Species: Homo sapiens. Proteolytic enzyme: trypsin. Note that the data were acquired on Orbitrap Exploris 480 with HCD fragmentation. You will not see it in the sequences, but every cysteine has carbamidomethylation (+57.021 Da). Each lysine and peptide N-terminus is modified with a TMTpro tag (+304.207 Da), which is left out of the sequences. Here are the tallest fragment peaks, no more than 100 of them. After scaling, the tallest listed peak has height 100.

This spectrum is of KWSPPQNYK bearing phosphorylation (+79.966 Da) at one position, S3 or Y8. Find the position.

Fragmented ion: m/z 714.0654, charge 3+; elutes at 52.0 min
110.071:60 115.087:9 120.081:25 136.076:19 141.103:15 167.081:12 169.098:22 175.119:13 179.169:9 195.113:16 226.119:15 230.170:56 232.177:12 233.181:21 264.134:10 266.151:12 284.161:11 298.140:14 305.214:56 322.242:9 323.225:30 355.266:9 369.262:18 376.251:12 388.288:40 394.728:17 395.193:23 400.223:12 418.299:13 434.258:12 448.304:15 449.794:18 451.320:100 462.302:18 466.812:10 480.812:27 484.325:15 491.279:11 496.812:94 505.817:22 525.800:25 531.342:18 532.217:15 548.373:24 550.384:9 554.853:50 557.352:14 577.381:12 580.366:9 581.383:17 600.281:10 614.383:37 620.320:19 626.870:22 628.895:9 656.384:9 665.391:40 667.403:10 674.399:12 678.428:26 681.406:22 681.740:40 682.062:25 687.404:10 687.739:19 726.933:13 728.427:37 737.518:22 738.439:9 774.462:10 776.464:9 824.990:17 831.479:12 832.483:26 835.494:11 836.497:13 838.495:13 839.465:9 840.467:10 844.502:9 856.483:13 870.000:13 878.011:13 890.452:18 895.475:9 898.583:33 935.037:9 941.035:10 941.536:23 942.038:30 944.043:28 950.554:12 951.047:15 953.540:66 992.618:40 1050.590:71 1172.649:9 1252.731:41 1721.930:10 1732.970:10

S3 is the site: KWS[Phospho]PPQNYK. On the basis of y3 at 728.427, y5 at 953.540 and y6 at 1050.590, the site that fits is S3, not Y8.

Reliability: very strong
Assignments:
451.320: y1
496.812: b3-H3PO4^2
1050.590: y6
953.540: y5
305.214: cleaved tag
992.618: b3-H3PO4
681.740: prec-H3PO4^3+i
728.427: y3
614.383: y2
525.800: y6^2
737.518: b1
681.406: prec-H3PO4^3
136.076: immonium Y
369.262: b1^2
462.302: b2^2
856.483: y4
600.281: int(PPQNY)
839.465: y4-NH3